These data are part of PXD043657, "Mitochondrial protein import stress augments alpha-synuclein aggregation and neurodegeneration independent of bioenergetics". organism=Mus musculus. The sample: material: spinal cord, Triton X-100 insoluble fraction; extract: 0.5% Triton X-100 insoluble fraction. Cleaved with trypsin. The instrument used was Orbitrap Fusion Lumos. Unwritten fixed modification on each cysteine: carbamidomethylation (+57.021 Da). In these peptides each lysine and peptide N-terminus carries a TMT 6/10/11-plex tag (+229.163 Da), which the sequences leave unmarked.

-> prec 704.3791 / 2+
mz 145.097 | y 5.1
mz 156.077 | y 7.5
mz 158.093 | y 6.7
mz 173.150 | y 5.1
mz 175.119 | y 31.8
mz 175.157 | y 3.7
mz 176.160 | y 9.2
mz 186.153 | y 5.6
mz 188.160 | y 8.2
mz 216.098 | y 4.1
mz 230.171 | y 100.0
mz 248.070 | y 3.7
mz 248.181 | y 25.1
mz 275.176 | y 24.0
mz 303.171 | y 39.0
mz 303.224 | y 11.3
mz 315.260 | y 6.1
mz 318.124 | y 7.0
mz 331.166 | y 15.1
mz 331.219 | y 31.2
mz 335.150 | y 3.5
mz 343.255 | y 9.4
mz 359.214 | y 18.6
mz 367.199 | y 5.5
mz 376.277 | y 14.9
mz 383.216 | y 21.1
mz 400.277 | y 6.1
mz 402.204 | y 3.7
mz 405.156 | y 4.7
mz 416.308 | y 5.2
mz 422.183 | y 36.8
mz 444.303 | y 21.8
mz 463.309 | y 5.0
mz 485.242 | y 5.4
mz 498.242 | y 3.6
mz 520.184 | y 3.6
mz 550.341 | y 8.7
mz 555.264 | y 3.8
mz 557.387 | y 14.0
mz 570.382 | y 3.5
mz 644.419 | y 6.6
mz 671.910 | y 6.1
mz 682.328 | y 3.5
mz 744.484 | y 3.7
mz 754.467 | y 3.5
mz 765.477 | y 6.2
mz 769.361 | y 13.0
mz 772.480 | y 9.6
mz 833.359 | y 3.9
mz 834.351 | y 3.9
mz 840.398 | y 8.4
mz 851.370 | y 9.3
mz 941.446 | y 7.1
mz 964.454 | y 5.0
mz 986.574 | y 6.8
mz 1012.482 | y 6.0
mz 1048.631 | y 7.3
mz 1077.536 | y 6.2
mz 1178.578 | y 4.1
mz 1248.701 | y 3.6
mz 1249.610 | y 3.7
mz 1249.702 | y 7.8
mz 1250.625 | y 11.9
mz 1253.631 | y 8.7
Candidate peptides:
#1 TLISQVDSCR: 0.99
Chemical formula: C55[13C]4H103N16[15N]O20S | Calculated monoisotopic mass: 1406.7391 Da | Explained intensity: 48% | Bond coverage: 8 of 9 | Neutral mass: 1406.744 Da | Residues the ladder does not order: V6-D7
Ions assigned:
mz 145.097 | y 5.1 | id ?
mz 156.077 | y 7.5 | id ?
mz 158.093 | y 6.7 | id y1-17
mz 173.150 | y 5.1 | id ?
mz 175.119 | y 31.8 | id y1
mz 175.157 | y 3.7 | id ?
mz 176.160 | y 9.2 | id ?
mz 186.153 | y 5.6 | id ?
mz 188.160 | y 8.2 | id ?
mz 216.098 | y 4.1 | id ?
mz 230.171 | y 100.0 | id tag ion
mz 248.070 | y 3.7 | id ?
mz 248.181 | y 25.1 | id ?
mz 275.176 | y 24.0 | id ?
mz 303.171 | y 39.0 | id ?
mz 303.224 | y 11.3 | id a1
mz 315.260 | y 6.1 | id ?
mz 318.124 | y 7.0 | id y2-17
mz 331.166 | y 15.1 | id ?
mz 331.219 | y 31.2 | id b1
mz 335.150 | y 3.5 | id y2
mz 343.255 | y 9.4 | id ?
mz 359.214 | y 18.6 | id ?
mz 367.199 | y 5.5 | id ?
mz 376.277 | y 14.9 | id ?
mz 383.216 | y 21.1 | id ?
mz 400.277 | y 6.1 | id ?
mz 402.204 | y 3.7 | id ?
mz 405.156 | y 4.7 | id y3-17
mz 416.308 | y 5.2 | id a2
mz 422.183 | y 36.8 | id y3
mz 444.303 | y 21.8 | id b2
mz 463.309 | y 5.0 | id ?
mz 485.242 | y 5.4 | id ?
mz 498.242 | y 3.6 | id ?
mz 520.184 | y 3.6 | id y4-17
mz 550.341 | y 8.7 | id ?
mz 555.264 | y 3.8 | id ?
mz 557.387 | y 14.0 | id b3
mz 570.382 | y 3.5 | id ?
mz 644.419 | y 6.6 | id b4
mz 671.910 | y 6.1 | id ?
mz 682.328 | y 3.5 | id ?
mz 744.484 | y 3.7 | id a5
mz 754.467 | y 3.5 | id b5-18
mz 765.477 | y 6.2 | id ?
mz 769.361 | y 13.0 | id ?
mz 772.480 | y 9.6 | id b5
mz 833.359 | y 3.9 | id y7-18
mz 834.351 | y 3.9 | id y7-17
mz 840.398 | y 8.4 | id ?
mz 851.370 | y 9.3 | id y7
mz 941.446 | y 7.1 | id ?
mz 964.454 | y 5.0 | id y8
mz 986.574 | y 6.8 | id b7
mz 1012.482 | y 6.0 | id ?
mz 1048.631 | y 7.3 | id ?
mz 1077.536 | y 6.2 | id y9
mz 1178.578 | y 4.1 | id ?
mz 1248.701 | y 3.6 | id ?
mz 1249.610 | y 3.7 | id ?
mz 1249.702 | y 7.8 | id ?
mz 1250.625 | y 11.9 | id ?
mz 1253.631 | y 8.7 | id ?